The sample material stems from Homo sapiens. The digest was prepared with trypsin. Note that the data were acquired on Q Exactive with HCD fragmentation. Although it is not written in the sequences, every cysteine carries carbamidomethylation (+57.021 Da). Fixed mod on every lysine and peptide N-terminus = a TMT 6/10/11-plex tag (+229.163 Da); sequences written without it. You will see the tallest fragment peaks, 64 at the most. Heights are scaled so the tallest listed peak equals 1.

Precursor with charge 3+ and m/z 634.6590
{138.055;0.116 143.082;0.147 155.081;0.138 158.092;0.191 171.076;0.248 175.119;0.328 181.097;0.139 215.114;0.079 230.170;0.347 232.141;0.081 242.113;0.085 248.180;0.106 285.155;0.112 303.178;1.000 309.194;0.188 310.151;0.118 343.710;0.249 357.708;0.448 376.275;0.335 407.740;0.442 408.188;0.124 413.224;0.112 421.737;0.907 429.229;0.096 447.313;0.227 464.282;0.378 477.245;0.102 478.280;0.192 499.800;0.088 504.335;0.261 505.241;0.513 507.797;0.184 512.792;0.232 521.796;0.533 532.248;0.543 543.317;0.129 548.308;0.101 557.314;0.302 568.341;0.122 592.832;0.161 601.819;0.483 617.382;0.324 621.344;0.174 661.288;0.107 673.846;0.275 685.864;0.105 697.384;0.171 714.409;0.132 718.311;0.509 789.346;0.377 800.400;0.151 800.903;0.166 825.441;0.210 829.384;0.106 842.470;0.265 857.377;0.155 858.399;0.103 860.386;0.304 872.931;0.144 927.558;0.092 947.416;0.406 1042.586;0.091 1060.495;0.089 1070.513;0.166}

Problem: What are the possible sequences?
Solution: RQAEQLSAAGEGGDAGR (99%)

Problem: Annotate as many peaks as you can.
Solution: {"143.082": "int(AA)", "158.092": "y1-NH3", "175.119": "y1", "215.114": "y2-NH3", "230.170": "cleaved tag", "232.141": "y2", "303.178": "y3", "357.708": "b4++", "413.224": "b5-NH3++", "421.737": "b5++", "478.280": "b6++", "512.792": "b7-H2O++", "521.796": "b7++", "532.248": "y6", "548.308": "b8-H2O++", "557.314": "b8++", "568.341": "b3-NH3", "592.832": "b9++", "621.344": "b10++", "661.288": "y7", "685.864": "b11++", "697.384": "b4-NH3", "714.409": "b4", "718.311": "y8", "789.346": "y9", "800.400": "b14++", "800.903": "b14++ isotope", "825.441": "b5-NH3", "842.470": "b5", "860.386": "y10", "947.416": "y11", "1042.586": "b7", "1060.495": "y12"}

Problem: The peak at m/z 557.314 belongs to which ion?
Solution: The signal at m/z 557.314 corresponds to b8++, namely the first 8 residues (RQAEQLSA), charge 2+.

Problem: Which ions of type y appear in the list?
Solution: y1, y2, y3, y6, y7, y8, y9, y10, y11 and y12.

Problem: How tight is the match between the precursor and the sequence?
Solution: m/z calculated: 634.6591. Resulting error: -0.1 ppm.